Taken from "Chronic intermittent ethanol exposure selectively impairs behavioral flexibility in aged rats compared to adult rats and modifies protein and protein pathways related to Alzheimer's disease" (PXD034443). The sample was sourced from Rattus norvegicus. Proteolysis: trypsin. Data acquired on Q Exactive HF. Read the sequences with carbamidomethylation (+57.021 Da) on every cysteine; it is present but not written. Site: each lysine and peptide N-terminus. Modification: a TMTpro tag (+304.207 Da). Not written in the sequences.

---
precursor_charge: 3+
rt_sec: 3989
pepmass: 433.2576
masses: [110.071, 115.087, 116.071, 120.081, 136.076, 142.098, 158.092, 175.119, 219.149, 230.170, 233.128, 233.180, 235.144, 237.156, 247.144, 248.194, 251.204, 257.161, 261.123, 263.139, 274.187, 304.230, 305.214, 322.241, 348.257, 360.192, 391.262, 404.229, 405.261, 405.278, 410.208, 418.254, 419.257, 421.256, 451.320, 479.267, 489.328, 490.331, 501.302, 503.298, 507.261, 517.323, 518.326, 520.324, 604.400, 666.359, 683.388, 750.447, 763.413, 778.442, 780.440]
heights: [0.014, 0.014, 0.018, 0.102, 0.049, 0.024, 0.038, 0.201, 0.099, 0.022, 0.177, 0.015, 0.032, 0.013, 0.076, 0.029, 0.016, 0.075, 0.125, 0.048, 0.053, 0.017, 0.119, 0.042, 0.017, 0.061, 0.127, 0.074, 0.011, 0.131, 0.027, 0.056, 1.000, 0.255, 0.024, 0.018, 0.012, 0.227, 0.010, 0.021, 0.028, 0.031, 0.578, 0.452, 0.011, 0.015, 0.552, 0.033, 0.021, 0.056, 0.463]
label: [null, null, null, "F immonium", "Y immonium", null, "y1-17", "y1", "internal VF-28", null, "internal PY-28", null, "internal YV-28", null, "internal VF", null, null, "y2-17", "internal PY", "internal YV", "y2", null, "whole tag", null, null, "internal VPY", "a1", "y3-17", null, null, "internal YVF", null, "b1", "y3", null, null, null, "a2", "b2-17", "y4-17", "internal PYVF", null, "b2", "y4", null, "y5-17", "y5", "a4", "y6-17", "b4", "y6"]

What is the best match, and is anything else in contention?
NVPYVFVR
Est. probability: 99%